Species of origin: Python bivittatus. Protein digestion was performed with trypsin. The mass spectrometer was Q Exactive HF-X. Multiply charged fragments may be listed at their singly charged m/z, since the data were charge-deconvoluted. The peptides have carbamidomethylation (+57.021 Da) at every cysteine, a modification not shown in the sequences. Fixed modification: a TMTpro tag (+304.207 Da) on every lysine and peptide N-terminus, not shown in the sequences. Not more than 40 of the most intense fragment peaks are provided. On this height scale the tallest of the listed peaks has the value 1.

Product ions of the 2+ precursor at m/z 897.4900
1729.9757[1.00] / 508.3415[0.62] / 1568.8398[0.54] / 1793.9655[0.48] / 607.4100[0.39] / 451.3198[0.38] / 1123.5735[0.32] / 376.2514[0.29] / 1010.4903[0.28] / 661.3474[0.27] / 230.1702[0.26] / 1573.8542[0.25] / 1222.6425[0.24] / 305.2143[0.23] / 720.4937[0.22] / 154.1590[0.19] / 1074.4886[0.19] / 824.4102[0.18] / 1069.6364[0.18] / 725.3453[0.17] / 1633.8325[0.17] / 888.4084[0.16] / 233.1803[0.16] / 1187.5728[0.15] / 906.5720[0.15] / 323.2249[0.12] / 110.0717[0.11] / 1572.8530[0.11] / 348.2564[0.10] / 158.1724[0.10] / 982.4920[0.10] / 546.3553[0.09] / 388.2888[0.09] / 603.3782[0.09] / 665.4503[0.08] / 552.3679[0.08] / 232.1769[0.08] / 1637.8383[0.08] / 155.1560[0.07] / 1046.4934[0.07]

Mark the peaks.
ion	m/z
cleaved tag	305.2143
a1	348.2564
b1	376.2514
y1	451.3198
y2	508.3415
y3	607.4100
b4-CH4SO	661.3474
y4	720.4937
b4	725.3453
b5-CH4SO	824.4102
b5	888.4084
y5	906.5720
b6-CH4SO	1010.4903
a6	1046.4934
y6	1069.6364
b6	1074.4886
b7-CH4SO	1123.5735
b7	1187.5728
b8-CH4SO	1222.6425
prec	1793.9655

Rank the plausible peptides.
AM(ox)SDYWIVGK (0.99)

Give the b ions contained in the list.
b1, b4, b5, b6 and b7.

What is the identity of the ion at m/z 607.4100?
For m/z 607.4100, the assignment is y3: the last 3 residues (VGK), charge 1+.